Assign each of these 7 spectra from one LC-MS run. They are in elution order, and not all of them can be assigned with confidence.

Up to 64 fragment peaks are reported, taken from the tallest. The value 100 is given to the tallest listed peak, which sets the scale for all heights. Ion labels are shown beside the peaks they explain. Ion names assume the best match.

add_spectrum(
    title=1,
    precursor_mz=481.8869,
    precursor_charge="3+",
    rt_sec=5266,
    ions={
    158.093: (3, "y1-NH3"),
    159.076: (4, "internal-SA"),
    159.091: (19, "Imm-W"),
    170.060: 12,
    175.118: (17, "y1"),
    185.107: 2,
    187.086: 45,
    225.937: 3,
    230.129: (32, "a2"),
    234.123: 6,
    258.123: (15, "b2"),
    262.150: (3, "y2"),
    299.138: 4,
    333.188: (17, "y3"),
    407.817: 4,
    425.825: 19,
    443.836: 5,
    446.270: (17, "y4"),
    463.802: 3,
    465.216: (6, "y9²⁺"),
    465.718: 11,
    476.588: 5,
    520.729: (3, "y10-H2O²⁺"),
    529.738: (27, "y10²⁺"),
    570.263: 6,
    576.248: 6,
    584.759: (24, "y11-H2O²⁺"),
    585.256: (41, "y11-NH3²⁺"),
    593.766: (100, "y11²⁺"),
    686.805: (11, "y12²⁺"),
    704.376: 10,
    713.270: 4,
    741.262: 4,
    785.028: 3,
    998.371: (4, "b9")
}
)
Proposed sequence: AWQESSASELASR and a sodium ion in place of a proton (+21.982 Da), position not fixed by the fragments (high, 90%)

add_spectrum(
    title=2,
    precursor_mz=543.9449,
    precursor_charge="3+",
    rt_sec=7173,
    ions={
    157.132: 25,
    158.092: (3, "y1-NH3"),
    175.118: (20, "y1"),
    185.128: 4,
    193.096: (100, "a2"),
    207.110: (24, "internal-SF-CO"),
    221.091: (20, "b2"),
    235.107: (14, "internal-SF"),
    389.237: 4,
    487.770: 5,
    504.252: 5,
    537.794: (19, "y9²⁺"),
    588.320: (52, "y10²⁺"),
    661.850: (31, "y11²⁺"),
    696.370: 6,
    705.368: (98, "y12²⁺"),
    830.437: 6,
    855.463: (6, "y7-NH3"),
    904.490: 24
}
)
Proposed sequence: GYSFTTTAEREIVR (high, 90%)

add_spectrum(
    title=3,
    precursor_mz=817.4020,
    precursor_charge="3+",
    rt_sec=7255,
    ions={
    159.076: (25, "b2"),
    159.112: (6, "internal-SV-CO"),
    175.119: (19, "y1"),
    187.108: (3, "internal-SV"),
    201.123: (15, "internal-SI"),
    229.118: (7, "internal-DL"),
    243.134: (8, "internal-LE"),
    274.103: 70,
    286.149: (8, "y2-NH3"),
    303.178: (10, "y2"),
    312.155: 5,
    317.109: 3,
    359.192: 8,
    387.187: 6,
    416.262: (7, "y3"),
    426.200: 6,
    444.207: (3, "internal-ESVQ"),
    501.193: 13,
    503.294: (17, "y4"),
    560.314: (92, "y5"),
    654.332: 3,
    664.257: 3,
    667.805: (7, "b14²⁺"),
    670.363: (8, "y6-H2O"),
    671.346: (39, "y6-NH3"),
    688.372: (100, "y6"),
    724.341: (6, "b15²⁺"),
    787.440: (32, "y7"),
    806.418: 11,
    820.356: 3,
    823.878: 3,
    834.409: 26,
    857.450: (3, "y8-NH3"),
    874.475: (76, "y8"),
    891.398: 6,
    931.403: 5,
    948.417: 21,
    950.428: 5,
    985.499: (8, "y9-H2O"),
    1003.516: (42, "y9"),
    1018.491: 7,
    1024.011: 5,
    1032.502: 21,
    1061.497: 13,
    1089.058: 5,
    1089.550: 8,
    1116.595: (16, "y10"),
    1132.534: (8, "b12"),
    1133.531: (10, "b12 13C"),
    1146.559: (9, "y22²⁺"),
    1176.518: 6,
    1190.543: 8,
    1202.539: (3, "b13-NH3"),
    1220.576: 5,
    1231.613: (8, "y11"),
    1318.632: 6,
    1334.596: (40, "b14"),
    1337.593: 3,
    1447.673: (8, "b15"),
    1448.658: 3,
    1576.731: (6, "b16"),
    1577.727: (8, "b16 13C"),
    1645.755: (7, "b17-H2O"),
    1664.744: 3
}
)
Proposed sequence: SAADAAGRFPSTSDLESVQGSIQR (high, 95%)
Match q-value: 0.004

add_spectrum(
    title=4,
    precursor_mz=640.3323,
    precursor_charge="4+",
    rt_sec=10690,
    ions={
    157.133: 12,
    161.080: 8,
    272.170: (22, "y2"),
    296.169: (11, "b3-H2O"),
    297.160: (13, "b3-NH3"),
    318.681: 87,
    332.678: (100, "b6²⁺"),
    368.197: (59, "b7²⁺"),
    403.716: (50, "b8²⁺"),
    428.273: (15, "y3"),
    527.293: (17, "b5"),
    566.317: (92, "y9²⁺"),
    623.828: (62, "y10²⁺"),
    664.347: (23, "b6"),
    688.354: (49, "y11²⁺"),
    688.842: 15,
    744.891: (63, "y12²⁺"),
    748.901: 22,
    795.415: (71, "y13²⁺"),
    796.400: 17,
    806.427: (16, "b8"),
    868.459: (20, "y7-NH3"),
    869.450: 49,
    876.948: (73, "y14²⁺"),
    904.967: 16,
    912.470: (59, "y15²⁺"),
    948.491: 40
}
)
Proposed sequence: QGKNVHAAYTLEDFVQSLERPR (very high, 99%)
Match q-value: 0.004

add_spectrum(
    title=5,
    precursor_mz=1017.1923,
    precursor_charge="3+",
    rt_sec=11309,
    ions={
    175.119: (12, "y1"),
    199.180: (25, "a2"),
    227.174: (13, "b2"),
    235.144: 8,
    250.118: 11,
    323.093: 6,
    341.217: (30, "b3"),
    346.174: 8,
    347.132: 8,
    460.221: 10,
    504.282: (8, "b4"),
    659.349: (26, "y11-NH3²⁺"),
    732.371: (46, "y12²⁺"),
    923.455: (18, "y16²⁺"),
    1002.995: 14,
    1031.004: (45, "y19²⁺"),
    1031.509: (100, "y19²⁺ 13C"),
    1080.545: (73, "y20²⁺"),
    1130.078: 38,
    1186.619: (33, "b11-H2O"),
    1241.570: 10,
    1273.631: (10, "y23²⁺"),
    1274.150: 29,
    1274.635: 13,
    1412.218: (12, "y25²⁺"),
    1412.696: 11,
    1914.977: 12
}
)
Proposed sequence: LINYC(cam)LIVGGTGPLDEWGIAGARE(cam)VYR (very low, 15%) or LINYC(cam)LIVGGTGPLDE(cam)WGIAGAREVYR (very low, 15%) or other (moderate, 70%)

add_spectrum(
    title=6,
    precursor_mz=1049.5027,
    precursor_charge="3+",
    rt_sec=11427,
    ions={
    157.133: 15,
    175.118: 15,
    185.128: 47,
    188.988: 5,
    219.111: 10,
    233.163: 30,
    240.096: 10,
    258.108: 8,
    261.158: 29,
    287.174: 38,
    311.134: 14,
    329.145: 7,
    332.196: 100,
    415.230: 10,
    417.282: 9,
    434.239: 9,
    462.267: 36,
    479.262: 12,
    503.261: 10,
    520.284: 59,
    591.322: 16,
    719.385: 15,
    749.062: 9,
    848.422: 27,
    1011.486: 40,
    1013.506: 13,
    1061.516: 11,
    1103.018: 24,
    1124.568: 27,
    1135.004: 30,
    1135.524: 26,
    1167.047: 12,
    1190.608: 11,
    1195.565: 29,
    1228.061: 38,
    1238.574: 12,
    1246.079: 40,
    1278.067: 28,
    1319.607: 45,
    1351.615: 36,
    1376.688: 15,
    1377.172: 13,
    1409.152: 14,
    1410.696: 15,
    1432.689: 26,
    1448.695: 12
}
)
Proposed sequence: no reliable match

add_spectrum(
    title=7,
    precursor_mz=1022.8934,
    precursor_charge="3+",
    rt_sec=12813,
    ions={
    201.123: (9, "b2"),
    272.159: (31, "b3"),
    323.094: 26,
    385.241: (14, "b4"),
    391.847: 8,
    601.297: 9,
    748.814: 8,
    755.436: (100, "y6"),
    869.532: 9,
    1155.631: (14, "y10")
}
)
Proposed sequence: SLALLPIQEAFLGVTQ(deam)DLSEALPLQLER isolated at M+1 (very low, 25%) or SLALLPIQ(deam)EAFLGVTQDLSEALPLQLER isolated at M+1 (very low, 25%) or SLALLPIQEAFLGVTQDLSEALPLQLER isolated at M+2 (very low, 10%) or other (low, 40%)

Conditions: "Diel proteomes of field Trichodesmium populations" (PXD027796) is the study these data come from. Sample details: organism: Trichodesmium; material: colonies of mixed morphology; setting: open ocean surface, subtropical Atlantic; extract: SDS protein extract, tryptic digest. Proteins were proteolysed with trypsin. Instrument of acquisition: Q Exactive HF.